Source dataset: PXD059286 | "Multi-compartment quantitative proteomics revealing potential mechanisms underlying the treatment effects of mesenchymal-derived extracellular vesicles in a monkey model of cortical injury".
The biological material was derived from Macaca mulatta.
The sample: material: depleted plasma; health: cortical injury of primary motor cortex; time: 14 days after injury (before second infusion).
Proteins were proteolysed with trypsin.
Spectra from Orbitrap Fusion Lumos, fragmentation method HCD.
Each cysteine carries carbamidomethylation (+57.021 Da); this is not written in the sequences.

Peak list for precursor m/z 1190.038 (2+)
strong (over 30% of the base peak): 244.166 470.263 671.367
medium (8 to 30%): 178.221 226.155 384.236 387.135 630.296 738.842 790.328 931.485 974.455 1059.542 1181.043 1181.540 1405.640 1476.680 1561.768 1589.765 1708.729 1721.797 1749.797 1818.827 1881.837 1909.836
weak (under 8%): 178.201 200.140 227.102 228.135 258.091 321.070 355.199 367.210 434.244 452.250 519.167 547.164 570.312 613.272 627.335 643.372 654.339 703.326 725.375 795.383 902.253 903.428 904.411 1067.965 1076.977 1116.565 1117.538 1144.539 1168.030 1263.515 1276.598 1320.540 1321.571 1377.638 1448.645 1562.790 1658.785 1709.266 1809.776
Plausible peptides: {"NLRWTPYQGCEALCCPEPK": "99%"}
Chemical formula: C102H155N29O31S3; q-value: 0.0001; Observed mass: 2378.061 Da
Annotated peaks:
200.14	a2
226.16	y2-H2O
227.10	internal PE
228.14	b2
244.17	y2
258.09	internal CP
321.07	internal CC
355.20	y3-H2O
367.21	b3-NH3
384.24	b3
387.14	internal CPE
452.25	y4-H2O
470.26	y4
547.16	internal CCPE
570.31	b4
613.27	y5-NH3
630.30	y5
643.37	a5
654.34	b5-NH3
671.37	b5
703.33	b11^2+
738.84	b12^2+
790.33	y6
795.38	b13^2+
931.49	b7
974.46	y8
1059.54	b8
1067.97	y17-NH3^2+
1116.57	b9
1181.04	p-H2O^2+
1181.54	p-NH3^2+
1263.52	y10
1276.60	b10
1320.54	y11
1377.64	a11
1405.64	b11
1476.68	b12
1561.77	a13
1589.77	b13
1708.73	y14
1721.80	a14
1749.80	b14
1809.78	y15
1881.84	a15
1909.84	b15